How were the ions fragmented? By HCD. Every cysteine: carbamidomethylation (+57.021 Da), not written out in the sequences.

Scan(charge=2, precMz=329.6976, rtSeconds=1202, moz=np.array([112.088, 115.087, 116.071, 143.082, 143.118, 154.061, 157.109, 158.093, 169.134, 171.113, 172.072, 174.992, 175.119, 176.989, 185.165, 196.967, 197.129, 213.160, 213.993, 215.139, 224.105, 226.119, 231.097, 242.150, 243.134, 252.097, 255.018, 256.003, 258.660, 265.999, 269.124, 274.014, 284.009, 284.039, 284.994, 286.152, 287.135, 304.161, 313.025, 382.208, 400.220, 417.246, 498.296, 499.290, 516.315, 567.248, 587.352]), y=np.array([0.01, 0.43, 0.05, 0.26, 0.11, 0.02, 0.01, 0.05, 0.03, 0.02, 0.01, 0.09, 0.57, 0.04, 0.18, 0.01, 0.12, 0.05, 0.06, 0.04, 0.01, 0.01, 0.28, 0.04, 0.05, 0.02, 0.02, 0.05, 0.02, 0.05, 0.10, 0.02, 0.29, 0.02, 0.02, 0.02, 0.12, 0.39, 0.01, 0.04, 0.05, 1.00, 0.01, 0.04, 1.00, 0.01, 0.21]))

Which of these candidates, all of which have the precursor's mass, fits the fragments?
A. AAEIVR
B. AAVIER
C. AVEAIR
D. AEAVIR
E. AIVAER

Result: B, AAVIER.

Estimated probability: 98%
Peak annotations: 112.088 imm. R-NH3; 115.087 a2; 143.082 b2; 143.118 internal AV-CO; 157.109 y1-H2O; 158.093 y1-NH3; 171.113 internal AV; 175.119 y1; 185.165 internal VI-CO; 213.160 internal VI; 215.139 internal IE-CO; 242.150 b3; 243.134 internal IE; 258.660 y4(2+); 286.152 y2-H2O; 287.135 y2-NH3; 304.161 y2; 400.220 y3-NH3; 417.246 y3; 499.290 y4-NH3; 516.315 y4; 587.352 y5